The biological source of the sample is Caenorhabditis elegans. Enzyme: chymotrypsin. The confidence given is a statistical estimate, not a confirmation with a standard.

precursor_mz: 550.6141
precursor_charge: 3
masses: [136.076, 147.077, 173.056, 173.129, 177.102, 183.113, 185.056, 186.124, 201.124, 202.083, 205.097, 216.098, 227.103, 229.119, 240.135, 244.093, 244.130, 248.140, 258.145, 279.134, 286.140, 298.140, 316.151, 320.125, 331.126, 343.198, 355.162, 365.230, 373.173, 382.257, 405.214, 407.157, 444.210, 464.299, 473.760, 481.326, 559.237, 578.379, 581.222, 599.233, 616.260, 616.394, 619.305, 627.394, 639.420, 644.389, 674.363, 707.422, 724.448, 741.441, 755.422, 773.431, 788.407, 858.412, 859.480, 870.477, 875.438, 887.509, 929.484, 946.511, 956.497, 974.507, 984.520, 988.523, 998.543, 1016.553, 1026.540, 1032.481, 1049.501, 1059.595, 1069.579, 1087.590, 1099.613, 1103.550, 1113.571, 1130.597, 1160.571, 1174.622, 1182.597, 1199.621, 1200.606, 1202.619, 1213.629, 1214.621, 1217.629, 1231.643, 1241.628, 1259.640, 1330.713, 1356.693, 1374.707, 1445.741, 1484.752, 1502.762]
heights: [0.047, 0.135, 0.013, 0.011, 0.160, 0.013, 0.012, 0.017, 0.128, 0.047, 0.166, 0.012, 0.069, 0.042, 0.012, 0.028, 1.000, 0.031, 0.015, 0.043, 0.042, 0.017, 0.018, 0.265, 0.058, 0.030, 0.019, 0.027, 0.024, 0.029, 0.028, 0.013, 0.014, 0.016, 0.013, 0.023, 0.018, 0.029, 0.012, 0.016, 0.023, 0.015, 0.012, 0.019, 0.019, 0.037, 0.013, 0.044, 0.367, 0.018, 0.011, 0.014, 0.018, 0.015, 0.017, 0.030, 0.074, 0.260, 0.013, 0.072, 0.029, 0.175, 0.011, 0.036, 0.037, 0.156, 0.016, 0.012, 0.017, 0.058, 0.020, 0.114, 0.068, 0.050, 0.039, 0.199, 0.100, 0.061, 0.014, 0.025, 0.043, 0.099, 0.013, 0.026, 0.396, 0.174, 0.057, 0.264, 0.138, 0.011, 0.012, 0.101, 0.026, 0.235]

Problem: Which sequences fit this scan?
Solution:
#1 FGDLSNEYPRKVPQ - 99%

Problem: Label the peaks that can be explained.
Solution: 136.076 imm. Y, 147.077 y1, 173.056 GD internal, 173.129 LS-28 internal, 177.102 a2, 183.113 LS-18 internal, 201.124 LS internal, 202.083 SN internal, 205.097 b2, 216.098 NE-28 internal, 227.103 y2-17, 229.119 DL internal, 244.093 NE internal, 244.130 y2, 286.140 GDL internal, 298.140 DLS-18 internal, 316.151 DLS internal, 320.125 b3, 331.126 SNE internal, 343.198 y3, 373.173 GDLS internal, 382.257 PRK internal, 407.157 NEY internal, 444.210 LSNE internal, 481.326 PRKV internal, 578.379 PRKVP internal, 627.394 y5, 707.422 y6-17, 724.448 y6, 870.477 y7-17, 887.509 y7, 998.543 y8-18, 1016.553 y8, 1113.571 y9-17, 1130.597 y9, 1199.621 y10-18, 1200.606 y10-17, 1217.629 y10, 1330.713 y11, 1445.741 y12, 1484.752 y13-18, 1502.762 y13

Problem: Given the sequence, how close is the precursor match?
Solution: The m/z should be 550.6142 in theory, so the error is -0.3 ppm.

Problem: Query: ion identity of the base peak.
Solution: You are looking at y2 at m/z 244.130, which corresponds to the last 2 residues (PQ), charge 1+.

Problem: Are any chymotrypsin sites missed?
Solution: No cut occurred after F1 and L4, so the count is 2.

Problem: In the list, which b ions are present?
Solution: b2 and b3.